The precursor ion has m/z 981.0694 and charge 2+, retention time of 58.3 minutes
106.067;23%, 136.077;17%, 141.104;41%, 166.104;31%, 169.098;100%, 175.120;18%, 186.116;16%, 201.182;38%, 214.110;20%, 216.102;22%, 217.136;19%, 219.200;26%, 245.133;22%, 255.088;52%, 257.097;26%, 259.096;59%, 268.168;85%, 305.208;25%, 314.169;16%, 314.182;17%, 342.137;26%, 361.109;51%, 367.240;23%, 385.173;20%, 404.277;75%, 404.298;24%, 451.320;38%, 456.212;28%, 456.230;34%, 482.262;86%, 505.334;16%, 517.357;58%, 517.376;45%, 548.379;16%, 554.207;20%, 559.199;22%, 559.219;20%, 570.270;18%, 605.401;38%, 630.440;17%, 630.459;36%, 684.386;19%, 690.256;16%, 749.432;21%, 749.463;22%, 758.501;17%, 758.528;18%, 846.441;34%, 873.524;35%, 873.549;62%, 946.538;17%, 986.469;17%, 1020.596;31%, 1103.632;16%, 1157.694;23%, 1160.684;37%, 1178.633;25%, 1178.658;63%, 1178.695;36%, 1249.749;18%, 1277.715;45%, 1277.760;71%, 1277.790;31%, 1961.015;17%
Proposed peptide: [iTRAQ8plex]-VLLQDFTGVPAVVDLA (confidence 99%)
PTMs: an iTRAQ 8-plex tag on the N-terminus
Precursor error: +2.8 ppm
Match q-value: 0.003
Observed mass: 1960.124 Da
Peptide ends: one end was not made by the enzyme
Residues the ladder does not order: T7-G8, P10-A16
Peak annotations: 305.208 is intact tag, 314.169 is int. VVD, 404.277 is b1, 517.357 is b2, 630.440 is b3, 684.386 is y7, 758.501 is b4, 873.524 is b5, 1020.596 is b6, 1103.632 is b7-H2O, 1178.658 is b8, 1277.715 is b9

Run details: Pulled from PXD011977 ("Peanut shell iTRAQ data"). Sample organism: Arachis hypogaea. Recorded for this sample: run type: fraction series; material: shell; extract: high-pH reversed-phase peptide fraction; itraq channels: mixed treatment conditions. Digestion enzyme: trypsin. The mass spectrometer used for acquisition was TripleTOF 5600.